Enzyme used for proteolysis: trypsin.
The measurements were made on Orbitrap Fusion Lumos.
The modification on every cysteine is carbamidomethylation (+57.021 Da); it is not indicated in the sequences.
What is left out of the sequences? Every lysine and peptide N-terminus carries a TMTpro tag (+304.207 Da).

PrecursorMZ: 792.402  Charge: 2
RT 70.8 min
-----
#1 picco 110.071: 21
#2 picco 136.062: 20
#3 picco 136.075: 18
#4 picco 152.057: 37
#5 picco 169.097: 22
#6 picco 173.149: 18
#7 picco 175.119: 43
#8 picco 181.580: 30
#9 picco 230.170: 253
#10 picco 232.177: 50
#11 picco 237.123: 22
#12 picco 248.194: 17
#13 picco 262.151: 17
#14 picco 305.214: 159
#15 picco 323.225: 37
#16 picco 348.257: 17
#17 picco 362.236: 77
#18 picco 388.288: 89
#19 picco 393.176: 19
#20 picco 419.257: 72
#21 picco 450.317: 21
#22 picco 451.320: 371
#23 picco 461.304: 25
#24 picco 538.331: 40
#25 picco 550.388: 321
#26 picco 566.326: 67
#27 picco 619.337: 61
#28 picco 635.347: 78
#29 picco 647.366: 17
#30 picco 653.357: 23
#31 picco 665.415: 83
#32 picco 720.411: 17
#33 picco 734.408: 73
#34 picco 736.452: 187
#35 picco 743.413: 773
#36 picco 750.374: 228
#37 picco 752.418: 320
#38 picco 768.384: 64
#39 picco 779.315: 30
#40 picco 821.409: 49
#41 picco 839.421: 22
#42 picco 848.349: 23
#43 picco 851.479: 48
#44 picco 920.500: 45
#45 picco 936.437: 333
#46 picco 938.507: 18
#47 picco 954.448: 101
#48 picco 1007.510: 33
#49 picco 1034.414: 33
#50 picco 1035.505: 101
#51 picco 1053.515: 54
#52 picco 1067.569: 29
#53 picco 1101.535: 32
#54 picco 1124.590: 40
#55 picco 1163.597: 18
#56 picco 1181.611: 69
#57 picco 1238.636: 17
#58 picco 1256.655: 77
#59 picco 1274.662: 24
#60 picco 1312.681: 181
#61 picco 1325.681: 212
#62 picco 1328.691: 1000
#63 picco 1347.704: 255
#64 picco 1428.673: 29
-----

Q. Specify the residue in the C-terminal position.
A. Lysine, K.

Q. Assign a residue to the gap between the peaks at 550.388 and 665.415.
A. The gap is 115.027, which matches aspartate (D), residue mass 115.027.

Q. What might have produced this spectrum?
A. GGFS(+79.97)DADVK [99%]

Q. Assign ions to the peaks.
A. 305.214 -> intact tag | 362.236 -> b1+ | 419.257 -> b2+ | 451.320 -> y1+ | 538.331 -> a3+ | 550.388 -> y2+ | 566.326 -> b3+ | 635.347 -> b4-H3PO4+ | 665.415 -> y3+ | 736.452 -> y4+ | 743.413 -> p-H3PO4++ | 750.374 -> b5-H3PO4+ | 821.409 -> b6-H3PO4+ | 848.349 -> b5+ | 851.479 -> y5+ | 920.500 -> y6-H3PO4+ | 936.437 -> b7-H3PO4+ | 1034.414 -> b7+ | 1035.505 -> b8-H3PO4+ | 1067.569 -> y7-H3PO4+ | 1124.590 -> y8-H3PO4+

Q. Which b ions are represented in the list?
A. b1, b2, b3, b5 and b7.

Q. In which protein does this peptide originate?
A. Thyroid hormone receptor-associated protein 3 (Thrap3, Q569Z6), residues 376 to 384.

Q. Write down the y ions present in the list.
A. y1, y2, y3, y4 and y5.